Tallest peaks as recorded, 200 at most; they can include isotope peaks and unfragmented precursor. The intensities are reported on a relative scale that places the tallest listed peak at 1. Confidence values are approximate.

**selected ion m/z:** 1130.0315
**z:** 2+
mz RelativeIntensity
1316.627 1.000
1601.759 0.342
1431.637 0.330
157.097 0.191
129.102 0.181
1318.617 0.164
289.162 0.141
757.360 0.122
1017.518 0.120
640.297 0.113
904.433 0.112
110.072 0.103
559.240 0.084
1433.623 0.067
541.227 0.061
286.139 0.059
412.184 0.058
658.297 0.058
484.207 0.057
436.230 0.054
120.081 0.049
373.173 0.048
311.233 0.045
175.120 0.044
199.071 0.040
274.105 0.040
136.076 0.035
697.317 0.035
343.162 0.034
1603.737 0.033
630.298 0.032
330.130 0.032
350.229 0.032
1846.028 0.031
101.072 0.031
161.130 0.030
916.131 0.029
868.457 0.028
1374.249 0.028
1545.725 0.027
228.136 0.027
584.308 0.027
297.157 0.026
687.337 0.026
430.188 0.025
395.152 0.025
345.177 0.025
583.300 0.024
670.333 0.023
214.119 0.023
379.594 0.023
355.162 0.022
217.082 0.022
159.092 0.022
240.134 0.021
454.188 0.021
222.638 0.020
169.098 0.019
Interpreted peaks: 175.120 [y1 +R]; 289.162 [y3 +GG]; 436.230 [y4 +F]; 583.300 [y5 +F]; 670.333 [y6 +S]; 757.360 [y7 +S]; 904.433 [y8 +F]; 1017.518 [y9 +I]; 1316.627 [y12 +PSD]; 1431.637 [y13 +D]; 1601.759 [y15 +GI]; 157.097 [b2 +GV]; 286.139 [b3 +E]; 373.173 [b4 +S]; 559.240 [b6 +EG]; 658.297 [b7 +V]; 355.162 [b4-H2O]; 484.207 [b5-H2O]; 541.227 [b6-H2O]; 640.297 [b7-H2O]; 697.317 [b8-H2O]; 129.102 [a2]; 345.177 [a4]; 199.071 [internal ES-H2O]; 214.119 [internal GVG]; 217.082 [internal ES]; 274.105 [internal SEG]; 343.162 [internal EGVG]; 120.081 [imm(F)]
Hits:
* GVESEGVGIDPSDIFSSFFGGR | 99%
Modified residues: none
Elemental formula: C100H147N25O35
Calculated mass: 2258.0491 Da
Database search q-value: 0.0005
Precursor neutral mass: 2258.048 Da
Stretches of unproven order: G1-V2, E5-G6, G8-I9, P11-D13

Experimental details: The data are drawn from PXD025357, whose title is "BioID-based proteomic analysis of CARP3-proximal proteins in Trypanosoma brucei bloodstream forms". The sample comes from Trypanosoma brucei. Conditions of this sample: material: cells; time: bloodstream form. Cleaved with trypsin. Instrument: Q Exactive. Fragment peaks have been charge-reduced to 1+ wherever their charge could be determined.